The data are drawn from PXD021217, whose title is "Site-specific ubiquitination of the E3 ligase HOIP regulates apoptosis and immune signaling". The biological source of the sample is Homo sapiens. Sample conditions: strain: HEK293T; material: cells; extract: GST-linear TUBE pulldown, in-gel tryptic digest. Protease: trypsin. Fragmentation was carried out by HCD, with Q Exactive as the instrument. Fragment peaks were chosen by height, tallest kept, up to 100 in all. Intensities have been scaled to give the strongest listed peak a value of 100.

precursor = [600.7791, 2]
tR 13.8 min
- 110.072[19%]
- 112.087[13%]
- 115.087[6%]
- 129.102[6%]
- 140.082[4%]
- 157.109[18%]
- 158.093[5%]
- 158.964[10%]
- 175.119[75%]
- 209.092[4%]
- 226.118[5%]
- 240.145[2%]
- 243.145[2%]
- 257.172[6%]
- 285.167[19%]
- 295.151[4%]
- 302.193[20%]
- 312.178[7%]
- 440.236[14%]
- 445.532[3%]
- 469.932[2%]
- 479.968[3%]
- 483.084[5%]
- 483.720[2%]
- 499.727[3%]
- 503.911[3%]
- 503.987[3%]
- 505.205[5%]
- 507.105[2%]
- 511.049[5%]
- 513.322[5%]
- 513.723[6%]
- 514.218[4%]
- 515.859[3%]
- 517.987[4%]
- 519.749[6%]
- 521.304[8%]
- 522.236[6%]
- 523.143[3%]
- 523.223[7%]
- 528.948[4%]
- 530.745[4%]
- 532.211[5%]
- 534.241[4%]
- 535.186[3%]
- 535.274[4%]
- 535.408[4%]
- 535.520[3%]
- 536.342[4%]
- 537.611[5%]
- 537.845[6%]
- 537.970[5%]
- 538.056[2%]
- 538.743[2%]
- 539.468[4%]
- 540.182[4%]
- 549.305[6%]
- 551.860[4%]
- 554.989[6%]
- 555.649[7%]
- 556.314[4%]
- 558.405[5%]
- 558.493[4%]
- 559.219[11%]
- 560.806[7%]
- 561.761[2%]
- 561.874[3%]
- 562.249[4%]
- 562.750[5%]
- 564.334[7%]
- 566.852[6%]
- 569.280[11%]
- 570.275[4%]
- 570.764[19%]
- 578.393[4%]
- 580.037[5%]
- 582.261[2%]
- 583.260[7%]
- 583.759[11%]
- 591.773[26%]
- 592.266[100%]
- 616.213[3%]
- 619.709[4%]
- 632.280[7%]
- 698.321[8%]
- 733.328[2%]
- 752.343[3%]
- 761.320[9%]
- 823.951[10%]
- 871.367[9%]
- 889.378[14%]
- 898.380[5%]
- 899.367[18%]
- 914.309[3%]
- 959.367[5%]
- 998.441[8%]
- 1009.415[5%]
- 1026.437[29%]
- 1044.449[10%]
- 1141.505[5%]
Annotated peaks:
ion	m/z
y1 +R	175.12
y2 +H	312.18
y3 +Q	440.24
y4 +E	569.28
y5 +E	698.32
y7 +QW(diox)	1044.45
b2 +RQ	285.17
b4 +W(diox)E	632.28
b5 +E	761.32
b6 +Q	889.38
b7 +H	1026.44
b7++	513.72
y1-H2O	157.11
y1-NH3	158.09
y2-NH3	295.15
y6-H2O	898.38
y6-NH3	899.37
y7-NH3++	514.22
b6-H2O	871.37
b7-NH3	1009.42
b7-NH3++	505.21
a2	257.17
a5	733.33
a7	998.44
parent-H2O++	591.77
parent-NH3++	592.27
immonium H	110.07
immonium R-NH3	112.09
Peptide: RQW(diox)EEQHR
Estimated probability: 0.90
PTMs: dioxidation on W3
Formula: C49H73N19O17
Precursor mass error: +0.4 ppm
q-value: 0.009
Protein match: E3 ubiquitin-protein ligase RNF31 (RNF31, Q96EP0)